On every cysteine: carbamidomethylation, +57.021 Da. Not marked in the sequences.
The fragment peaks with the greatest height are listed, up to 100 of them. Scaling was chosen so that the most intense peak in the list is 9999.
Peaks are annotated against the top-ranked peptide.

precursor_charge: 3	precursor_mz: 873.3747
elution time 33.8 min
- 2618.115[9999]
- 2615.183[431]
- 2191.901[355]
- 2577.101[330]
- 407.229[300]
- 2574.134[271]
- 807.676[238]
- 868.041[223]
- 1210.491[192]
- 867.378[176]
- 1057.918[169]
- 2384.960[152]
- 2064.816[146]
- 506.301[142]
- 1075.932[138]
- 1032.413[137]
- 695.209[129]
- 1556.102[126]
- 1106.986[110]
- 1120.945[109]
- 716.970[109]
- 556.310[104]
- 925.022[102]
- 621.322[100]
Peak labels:
y3: 407.23
y4: 506.30
y5: 621.32
y20++: 1210.49
b5: 556.31
p-H2O+++: 867.38
p: 2618.12
Possible sequences:
#1 VVNDKPDFECMVEGHTDDVPYK plus an aluminium ion in place of three protons (+23.958 Da), site not determined | 40%

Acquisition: Material from Flavobacterium johnsoniae was analysed. Digestion was done with trypsin. MS instrument: timsTOF Pro.